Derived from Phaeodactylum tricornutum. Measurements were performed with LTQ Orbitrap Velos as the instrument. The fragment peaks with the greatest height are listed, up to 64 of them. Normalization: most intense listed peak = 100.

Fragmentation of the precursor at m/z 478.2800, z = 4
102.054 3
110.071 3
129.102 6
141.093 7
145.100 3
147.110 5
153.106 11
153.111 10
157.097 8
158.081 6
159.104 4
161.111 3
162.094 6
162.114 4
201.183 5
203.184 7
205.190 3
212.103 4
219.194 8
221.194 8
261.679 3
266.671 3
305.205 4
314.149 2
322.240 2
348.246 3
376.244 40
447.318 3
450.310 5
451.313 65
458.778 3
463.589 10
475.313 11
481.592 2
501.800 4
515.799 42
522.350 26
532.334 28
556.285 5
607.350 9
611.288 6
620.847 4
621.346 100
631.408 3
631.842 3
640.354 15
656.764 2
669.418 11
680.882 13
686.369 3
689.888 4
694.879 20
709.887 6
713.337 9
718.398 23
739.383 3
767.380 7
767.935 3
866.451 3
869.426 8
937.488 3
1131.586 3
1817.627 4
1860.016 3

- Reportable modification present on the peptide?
  Yes, modified as follows: an iTRAQ 8-plex tag on the N-terminus and an iTRAQ 8-plex tag on K12.

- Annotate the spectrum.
  621.346 = b9^2+, 451.313 = y1, 515.799 = b7^2+, 376.244 = b1, 532.334 = b3, 522.350 = y2, 718.398 = y10^2+, 694.879 = b10^2+, 640.354 = y8^2+, 680.882 = y9-18^2+, 669.418 = y3, 475.313 = b2, 157.097 = internal VG, 129.102 = internal VG-28, 709.887 = y10-17^2+, 689.888 = y9^2+, 212.103 = internal NP, 767.935 = y11^2+, 686.369 = b10-17^2+, 458.778 = b6^2+, 261.679 = y2^2+, 631.842 = y8-17^2+, 348.246 = a1, 631.408 = b4, 447.318 = a2, 102.054 = E immonium

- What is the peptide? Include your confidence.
  (itraq8)-AVGVERNPNFAK(itraq8) [0.99]

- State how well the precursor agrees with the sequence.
  Error -4.5 ppm vs. calculated m/z 478.2822.

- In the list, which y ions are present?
  y1, y2, y3, y8, y9, y10 and y11.

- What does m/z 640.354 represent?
  The peak at m/z 640.354 belongs to y8^2+, i.e. the last 8 residues (ERNPNFAK), charge 2+.